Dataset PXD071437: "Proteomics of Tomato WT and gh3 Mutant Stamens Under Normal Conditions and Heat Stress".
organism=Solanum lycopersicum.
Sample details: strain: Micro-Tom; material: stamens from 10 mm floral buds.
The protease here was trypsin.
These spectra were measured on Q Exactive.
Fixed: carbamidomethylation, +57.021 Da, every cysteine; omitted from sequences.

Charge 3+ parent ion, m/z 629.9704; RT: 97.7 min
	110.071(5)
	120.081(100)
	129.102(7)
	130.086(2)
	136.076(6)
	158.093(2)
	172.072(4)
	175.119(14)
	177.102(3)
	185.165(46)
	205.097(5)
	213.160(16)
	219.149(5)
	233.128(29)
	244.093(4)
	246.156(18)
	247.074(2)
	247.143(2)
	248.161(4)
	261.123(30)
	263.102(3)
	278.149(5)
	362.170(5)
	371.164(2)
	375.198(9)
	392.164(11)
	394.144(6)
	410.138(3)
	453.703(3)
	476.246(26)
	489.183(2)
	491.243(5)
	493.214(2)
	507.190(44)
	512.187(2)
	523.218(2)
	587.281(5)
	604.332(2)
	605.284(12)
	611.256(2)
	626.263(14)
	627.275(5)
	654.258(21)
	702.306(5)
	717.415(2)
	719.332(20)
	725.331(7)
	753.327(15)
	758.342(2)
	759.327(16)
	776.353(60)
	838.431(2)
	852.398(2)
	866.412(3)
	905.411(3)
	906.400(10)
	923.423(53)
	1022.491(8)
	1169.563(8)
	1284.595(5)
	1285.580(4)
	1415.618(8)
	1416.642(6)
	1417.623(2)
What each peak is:
175.119: y1 +R
246.156: y2 +A
375.198: y3 +E
476.246: y4 +T
605.284: y5 +E
776.353: y7 +GN
923.423: y8 +F
1022.491: y9 +V
1284.595: y11 +DF
1415.618: y12 +M
213.160: b2 +VL
866.412: b7
1169.563: b10 +VFG
158.093: y1-17
587.281: y5-18
702.306: y6-17
758.342: y7-18
759.327: y7-17
905.411: y8-18
906.400: y8-17
453.703: y8-17^2
185.165: a2
172.072: GN internal
177.102: FG-28 internal
205.097: FG internal
219.149: FV-28 internal
233.128: PY-28 internal
244.093: NE internal
247.074: MD internal
247.143: FV internal
261.123: PY internal
263.102: DF internal
362.170: DFV internal
392.164: PYM internal
394.144: MDF internal
410.138: YMD internal
493.214: MDFV internal
507.190: PYMD internal
654.258: PYMDF internal
753.327: PYMDFV internal
120.081: imm. F
136.076: imm. Y
Top hit: VLPYMDFVFGNETEAR
Estimated probability: 99%
PTMs: none | Molecular formula: C86H126N20O26S | Precursor error: +1.1 ppm | Intensity explained: 86% | Backbone bonds with an ion: 12 of 15 | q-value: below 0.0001 | Source protein: Adenosine kinase (A0A3Q7IN91) | Position in protein: 217-232 | Taxon: Solanum lycopersicum | Residues the ladder does not order: V1-L2, P3-Y4, D6-F7